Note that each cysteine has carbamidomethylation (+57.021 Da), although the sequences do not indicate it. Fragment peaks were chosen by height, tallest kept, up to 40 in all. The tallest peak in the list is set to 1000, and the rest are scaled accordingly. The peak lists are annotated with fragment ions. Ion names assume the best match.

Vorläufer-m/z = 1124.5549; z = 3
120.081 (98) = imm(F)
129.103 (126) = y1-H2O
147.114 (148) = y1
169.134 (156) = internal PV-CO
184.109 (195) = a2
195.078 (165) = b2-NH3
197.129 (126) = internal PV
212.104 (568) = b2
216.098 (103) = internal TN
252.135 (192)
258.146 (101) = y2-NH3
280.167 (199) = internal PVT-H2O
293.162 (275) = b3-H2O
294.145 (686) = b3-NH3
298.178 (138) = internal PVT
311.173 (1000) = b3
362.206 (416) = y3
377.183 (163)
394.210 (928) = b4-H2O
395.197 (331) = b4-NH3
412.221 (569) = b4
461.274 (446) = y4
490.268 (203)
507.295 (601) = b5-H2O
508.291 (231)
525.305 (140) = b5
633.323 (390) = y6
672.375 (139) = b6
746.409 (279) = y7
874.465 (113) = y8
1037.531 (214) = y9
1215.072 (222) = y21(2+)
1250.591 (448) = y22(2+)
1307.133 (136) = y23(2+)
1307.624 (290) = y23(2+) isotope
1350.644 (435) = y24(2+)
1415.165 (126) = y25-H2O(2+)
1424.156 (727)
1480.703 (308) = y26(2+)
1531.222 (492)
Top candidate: NPVTIFSLATNEMWRSGDSEVYQLGDVSQK
Est. probability: 99%
Calculated monoisotopic mass: 3370.6140 Da | Mass error: +8.6 ppm | Protein match: Single-stranded DNA-binding protein, mitochondrial (SSBP1, Q04837) | Neutral mass: 3370.643 Da

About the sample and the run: Species of origin: Homo sapiens. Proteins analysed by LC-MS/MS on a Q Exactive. Recorded for this sample: method: Q Exactive, LC-MS/MS. Digested with trypsin. Fragmentation = HCD.